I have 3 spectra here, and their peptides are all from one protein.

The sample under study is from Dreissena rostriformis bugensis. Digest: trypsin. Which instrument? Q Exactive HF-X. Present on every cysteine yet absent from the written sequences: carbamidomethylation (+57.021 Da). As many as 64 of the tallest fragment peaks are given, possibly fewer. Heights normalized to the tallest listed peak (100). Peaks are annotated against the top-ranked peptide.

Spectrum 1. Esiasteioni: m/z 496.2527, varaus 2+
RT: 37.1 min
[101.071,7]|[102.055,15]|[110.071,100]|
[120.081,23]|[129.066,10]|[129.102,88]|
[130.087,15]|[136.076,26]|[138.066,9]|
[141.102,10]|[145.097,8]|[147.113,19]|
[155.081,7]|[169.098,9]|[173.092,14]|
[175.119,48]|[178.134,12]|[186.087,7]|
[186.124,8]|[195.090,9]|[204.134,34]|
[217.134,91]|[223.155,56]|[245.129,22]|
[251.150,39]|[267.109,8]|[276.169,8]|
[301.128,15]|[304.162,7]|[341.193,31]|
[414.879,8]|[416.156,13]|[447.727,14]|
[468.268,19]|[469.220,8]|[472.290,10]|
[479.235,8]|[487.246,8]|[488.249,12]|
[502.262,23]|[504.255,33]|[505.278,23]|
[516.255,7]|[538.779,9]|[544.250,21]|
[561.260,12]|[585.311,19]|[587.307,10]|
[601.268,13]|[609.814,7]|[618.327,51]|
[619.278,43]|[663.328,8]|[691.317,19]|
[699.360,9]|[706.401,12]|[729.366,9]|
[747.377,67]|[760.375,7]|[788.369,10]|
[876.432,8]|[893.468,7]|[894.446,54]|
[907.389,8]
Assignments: y1 +K at 147.113 | y2 +G at 204.134 | y3 +H at 341.193 | y4 +Y at 504.255 | y5 +D at 619.278 | y6 +K at 747.377 | y7 +F at 894.446 | y7++ at 447.727 | b2 +PF at 245.129 | b4 +KD at 488.249 | b6 +YH at 788.369 | y1-H2O at 129.102 | y1-NH3 at 130.087 | y2-H2O at 186.124 | y5-H2O at 601.268 | y6-H2O at 729.366 | y7-H2O at 876.432 | a2 at 217.134 | a6 at 760.375 | p-H2O++ at 487.246 | int HG at 195.090 | int FK at 276.169 | int YH at 301.128 | int DYH at 416.156 | int KDYH at 544.250 | imm H at 110.071 | imm F at 120.081 | imm Y at 136.076
Sequences that fit:
1. PFKDYHGK 99%

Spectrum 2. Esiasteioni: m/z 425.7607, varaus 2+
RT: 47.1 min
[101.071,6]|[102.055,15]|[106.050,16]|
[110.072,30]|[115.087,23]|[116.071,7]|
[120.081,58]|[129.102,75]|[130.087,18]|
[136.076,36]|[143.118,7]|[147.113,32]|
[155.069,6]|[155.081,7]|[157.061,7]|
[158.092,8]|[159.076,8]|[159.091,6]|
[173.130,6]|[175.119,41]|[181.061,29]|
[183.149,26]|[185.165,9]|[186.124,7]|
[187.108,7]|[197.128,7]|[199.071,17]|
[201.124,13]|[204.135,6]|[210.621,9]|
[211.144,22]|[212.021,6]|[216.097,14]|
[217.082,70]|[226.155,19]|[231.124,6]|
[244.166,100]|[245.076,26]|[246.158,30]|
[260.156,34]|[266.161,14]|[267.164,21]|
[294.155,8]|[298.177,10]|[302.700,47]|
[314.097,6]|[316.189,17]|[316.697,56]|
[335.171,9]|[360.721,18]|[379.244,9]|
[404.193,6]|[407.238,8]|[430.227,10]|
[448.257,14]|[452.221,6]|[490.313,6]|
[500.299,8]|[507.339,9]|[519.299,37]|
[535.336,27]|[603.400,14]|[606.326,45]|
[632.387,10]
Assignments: y1 +S at 106.050 | y3 +PL at 316.189 | b2 +KH at 266.161 | b5 +GVI at 535.336 | b6 +P at 632.387 | b6++ at 316.697 | y2-H2O at 201.124 | y3-H2O at 298.177 | a5 at 507.339 | imm H at 110.072
Sequences that fit:
1. KHGVIPLS 85%

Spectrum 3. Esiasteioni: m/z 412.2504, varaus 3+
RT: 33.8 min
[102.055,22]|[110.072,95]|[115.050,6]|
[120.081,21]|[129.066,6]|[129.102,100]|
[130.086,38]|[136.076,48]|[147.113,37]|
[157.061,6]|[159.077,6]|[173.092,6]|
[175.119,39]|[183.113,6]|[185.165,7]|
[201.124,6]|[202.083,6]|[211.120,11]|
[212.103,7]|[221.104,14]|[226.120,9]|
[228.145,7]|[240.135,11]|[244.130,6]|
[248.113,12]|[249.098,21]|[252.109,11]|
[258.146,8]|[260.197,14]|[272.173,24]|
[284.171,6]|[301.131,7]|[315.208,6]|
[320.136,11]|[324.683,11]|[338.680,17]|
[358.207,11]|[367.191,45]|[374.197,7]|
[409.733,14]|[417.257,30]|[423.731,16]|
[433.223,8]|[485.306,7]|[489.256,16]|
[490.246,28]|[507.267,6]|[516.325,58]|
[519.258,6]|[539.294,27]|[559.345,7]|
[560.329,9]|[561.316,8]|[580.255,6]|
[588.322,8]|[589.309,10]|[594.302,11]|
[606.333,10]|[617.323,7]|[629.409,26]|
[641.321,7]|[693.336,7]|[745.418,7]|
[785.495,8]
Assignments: y1 +R at 175.119 | y3 +NK at 417.257 | y4 +V at 516.325 | y5 +I at 629.409 | y5++ at 315.208 | y7 +GV at 785.495 | b5 at 507.267 | b6 +V at 606.333 | b2-H2O at 248.113 | b2-NH3 at 249.098 | b3-NH3 at 320.136 | b4-NH3 at 433.223 | b5-H2O at 489.256 | b6-H2O at 588.322 | b6-NH3 at 589.309 | imm H at 110.072
Sequences that fit:
1. QHALGVIVNKR 99%

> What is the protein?
Large ribosomal subunit protein eL21 (DPMN_107316, A0A9D4QJP1, Dreissena polymorpha).

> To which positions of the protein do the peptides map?
KHGVIPLS (21-28), PFKDYHGK (53-60), QHALGVIVNKR (69-79).

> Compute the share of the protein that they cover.
17% coverage, from 27 of 160 residues.